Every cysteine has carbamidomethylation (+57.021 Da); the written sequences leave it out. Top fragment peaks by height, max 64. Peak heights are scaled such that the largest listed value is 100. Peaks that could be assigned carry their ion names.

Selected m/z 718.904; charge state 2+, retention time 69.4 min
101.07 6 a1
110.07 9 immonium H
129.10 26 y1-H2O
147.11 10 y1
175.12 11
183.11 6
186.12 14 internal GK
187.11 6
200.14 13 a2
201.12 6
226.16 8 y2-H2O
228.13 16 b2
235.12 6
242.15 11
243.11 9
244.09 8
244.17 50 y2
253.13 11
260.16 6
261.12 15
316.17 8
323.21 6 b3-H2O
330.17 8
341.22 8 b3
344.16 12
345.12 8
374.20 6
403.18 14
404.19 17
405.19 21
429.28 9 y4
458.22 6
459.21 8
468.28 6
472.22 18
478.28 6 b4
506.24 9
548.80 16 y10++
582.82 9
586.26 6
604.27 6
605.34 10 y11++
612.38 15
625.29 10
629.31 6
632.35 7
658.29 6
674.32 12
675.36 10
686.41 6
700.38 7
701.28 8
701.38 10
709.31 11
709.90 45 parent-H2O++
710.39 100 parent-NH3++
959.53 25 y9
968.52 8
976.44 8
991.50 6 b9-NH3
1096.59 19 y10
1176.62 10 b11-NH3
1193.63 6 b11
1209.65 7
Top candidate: QVIHGTSWVGKPK
Estimated confidence: confident, 99%
Mods: none | Formula: C66H105N19O17 | Calculated mass: 1435.7936 Da | Cleavages seen: 6 of 12 | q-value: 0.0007 | Stretches of unproven order: Q1-V2, G5-V9, G10-K11

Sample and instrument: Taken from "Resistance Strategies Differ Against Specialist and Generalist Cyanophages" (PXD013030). The sample: organism: Synechococcus; treatment: cyanophage infection. The sample was digested using trypsin. For these measurements the instrument was Q Exactive and fragmentation was done by HCD.